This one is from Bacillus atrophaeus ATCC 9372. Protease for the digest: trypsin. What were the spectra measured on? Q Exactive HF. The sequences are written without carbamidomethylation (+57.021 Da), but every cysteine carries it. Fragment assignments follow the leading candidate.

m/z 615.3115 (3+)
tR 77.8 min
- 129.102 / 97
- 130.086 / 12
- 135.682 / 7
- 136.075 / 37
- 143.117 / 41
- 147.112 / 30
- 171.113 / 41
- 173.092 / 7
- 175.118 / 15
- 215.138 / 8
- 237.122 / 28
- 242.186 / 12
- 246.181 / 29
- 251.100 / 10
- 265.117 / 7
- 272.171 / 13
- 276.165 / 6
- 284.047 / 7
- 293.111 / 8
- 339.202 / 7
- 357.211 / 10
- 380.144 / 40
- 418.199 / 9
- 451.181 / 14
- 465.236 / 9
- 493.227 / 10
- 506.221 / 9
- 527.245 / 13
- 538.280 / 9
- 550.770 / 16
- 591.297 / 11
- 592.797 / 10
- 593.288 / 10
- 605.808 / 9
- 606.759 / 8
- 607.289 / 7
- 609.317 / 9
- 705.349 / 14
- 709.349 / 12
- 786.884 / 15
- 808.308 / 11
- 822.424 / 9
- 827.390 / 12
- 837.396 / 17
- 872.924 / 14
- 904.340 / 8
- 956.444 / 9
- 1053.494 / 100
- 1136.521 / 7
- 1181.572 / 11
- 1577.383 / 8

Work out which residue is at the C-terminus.
Lysine [K].

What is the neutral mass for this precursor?
1842.913 Da; that is (m/z − 1.00728) times 3.

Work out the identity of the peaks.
[(129.10, "y1-H2O"), (130.09, "y1-NH3"), (136.08, "imm. Y"), (143.12, "a2"), (147.11, "y1"), (171.11, "b2"), (173.09, "internal-AT"), (237.12, "internal-TY-CO"), (242.19, "internal-LK"), (246.18, "y2"), (265.12, "internal-TY"), (293.11, "internal-YE"), (357.21, "y3-H2O"), (380.14, "internal-TYD"), (451.18, "internal-ATYD"), (493.23, "internal-TYDL"), (527.25, "y9++"), (538.28, "y4"), (591.30, "y10++"), (609.32, "y5"), (705.35, "y12++"), (786.88, "y13++"), (827.39, "y7"), (837.40, "y14++"), (872.92, "y15++"), (956.44, "y8"), (1053.49, "y9"), (1181.57, "y10")]

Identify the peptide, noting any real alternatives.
{"VATYDLKPEMSAYEVK": 0.99}